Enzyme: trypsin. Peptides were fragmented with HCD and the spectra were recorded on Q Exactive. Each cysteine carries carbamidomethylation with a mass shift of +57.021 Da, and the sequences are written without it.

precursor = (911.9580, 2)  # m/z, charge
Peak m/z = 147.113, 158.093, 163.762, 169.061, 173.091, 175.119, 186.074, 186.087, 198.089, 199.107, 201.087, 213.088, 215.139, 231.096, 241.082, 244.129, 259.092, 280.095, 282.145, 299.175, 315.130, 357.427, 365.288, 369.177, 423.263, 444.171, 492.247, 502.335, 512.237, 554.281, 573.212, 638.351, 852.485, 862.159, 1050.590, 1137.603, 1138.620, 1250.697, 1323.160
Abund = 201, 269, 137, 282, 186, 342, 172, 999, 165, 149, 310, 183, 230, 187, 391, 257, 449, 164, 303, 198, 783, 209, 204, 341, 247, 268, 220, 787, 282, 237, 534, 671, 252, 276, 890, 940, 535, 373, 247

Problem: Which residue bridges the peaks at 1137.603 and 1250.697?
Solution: The residue matching the gap of 113.094 is leucine or isoleucine (L/I), residue mass 113.084.

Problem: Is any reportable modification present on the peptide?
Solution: None.

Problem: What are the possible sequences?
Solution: NAEEEISPTTLSQYLK, 99%

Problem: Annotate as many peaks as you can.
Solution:
y1: 147.113
a2: 158.093
b2-NH3: 169.061
internal AE-CO: 173.091
b2: 186.087
internal PT: 199.107
internal AE: 201.087
internal TL: 215.139
internal EE-CO: 231.096
internal EE-H2O: 241.082
internal EE: 259.092
b3: 315.130
y3: 423.263
b4: 444.171
internal LSQY: 492.247
b5: 573.212
y5: 638.351
y7: 852.485
y9: 1050.590
y10: 1137.603
y11: 1250.697

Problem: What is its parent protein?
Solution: Reticulocyte-binding protein 2 a (MMYC01_200923, A0A175WEX3), residues 100 to 115.

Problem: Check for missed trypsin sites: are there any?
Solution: No.